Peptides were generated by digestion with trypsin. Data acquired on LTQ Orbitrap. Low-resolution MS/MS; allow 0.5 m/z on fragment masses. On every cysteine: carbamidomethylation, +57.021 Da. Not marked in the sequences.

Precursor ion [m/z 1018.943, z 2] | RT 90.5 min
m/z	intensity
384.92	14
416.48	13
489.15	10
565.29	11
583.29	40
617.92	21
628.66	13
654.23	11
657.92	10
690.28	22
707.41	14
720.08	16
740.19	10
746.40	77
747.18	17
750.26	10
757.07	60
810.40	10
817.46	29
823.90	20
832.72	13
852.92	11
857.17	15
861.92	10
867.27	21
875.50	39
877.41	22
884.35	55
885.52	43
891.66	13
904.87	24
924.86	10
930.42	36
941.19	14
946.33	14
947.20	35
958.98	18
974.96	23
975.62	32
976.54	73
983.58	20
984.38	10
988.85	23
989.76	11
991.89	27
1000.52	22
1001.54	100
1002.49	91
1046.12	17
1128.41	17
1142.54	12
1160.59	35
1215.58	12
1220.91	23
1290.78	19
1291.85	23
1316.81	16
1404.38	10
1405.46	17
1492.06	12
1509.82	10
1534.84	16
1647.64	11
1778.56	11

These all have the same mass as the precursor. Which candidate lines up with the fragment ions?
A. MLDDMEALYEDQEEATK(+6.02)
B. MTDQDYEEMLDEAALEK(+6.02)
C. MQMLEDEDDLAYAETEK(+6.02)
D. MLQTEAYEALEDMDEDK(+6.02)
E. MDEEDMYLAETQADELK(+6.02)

(C)

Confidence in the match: 99%
Assigned peaks: 746.40 y(6); 583.29 y(5); 930.42 y(8); 1160.59 y(10); 817.46 y(7); 877.41 b(7); 823.90 y(14)++; 1142.54 y(10)-H2O; 565.29 y(5)-H2O